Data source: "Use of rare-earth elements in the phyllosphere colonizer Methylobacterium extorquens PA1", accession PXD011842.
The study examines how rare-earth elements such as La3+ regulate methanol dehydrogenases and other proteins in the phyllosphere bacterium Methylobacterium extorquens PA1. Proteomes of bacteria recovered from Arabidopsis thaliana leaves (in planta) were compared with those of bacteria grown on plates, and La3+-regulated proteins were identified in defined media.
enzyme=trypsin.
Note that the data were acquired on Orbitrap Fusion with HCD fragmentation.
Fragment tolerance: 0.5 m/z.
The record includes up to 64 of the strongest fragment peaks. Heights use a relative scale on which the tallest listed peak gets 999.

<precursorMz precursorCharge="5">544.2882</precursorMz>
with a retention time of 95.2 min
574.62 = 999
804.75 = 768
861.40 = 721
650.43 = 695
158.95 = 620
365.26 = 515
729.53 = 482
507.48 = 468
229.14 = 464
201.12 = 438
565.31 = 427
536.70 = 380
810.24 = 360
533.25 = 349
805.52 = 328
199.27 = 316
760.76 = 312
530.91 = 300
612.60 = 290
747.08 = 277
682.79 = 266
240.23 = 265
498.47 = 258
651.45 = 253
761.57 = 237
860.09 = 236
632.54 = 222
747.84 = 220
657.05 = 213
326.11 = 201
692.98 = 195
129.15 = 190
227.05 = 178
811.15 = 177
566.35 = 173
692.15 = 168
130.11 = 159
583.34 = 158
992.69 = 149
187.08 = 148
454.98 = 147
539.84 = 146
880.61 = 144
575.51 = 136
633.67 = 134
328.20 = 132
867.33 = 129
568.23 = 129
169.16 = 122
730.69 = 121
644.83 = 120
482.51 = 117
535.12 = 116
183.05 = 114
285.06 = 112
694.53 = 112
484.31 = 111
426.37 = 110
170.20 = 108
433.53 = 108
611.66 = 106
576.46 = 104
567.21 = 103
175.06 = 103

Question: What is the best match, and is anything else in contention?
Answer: EKPEVWDILDEVIREHPVMLNR (very high, 99%)

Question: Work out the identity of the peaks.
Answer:
ion	m/z
y1 +R	175.06
y4 +MLN	533.25
y5 +V	632.54
y6 +P	729.53
y6++	365.26
y11++	682.79
y12++ +E	747.08
y13++ +D	804.75
y13+++	536.70
y14++ +L	861.40
y14+++	574.62
y16+++ +DI	650.43
b4	484.31
b5 +V	583.34
b5-H2O	565.31
b7-NH3	867.33
y8++ or y12+++	498.47
Imm-W	158.95
b5-H2O isotope	566.35
y6 isotope	730.69

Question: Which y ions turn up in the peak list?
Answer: y1, y4, y5, y6, y11, y12, y13, y14 and y16.

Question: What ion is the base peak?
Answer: m/z 574.62 is labelled y14+++, which refers to the last 14 residues (LDEVIREHPVMLNR), charge 3+.

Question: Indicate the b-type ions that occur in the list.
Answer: b4 and b5.

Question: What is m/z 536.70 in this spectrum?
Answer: The signal at m/z 536.70 is annotated y13+++: the last 13 residues (DEVIREHPVMLNR), charge 3+.